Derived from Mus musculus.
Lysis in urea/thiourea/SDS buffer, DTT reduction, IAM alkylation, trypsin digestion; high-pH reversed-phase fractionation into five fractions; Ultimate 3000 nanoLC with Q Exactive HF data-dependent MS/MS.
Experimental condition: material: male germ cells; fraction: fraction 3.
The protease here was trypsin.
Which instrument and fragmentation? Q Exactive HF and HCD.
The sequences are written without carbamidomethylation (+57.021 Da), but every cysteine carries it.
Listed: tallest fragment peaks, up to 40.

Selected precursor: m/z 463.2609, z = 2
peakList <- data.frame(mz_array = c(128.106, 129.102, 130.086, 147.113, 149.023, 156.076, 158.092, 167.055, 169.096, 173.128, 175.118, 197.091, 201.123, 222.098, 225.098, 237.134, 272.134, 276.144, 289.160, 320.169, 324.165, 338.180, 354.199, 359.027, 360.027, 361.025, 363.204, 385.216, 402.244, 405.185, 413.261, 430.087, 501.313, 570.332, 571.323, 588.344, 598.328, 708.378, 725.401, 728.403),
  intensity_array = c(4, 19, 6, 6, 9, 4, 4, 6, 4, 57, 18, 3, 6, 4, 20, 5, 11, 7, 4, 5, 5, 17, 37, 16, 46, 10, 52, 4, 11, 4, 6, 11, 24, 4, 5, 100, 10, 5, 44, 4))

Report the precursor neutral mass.
924.507 Da, which is the difference m/z − 1.00728 multiplied by 2.

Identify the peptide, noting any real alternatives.
TVHSVINR (fairly high, 95%)

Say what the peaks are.
ion	m/z
y1-NH3+	158.092
a2+	173.128
y1+	175.118
b2+	201.123
HS internal	225.098
VH internal	237.134
y2-NH3+	272.134
y2+	289.160
b3-H2O+	320.169
VHS internal	324.165
b3+	338.180
y6-H2O++	354.199
y6++	363.204
y3-NH3+	385.216
y3+	402.244
y4+	501.313
y5-H2O+	570.332
y5+	588.344
y6-NH3+	708.378
y6+	725.401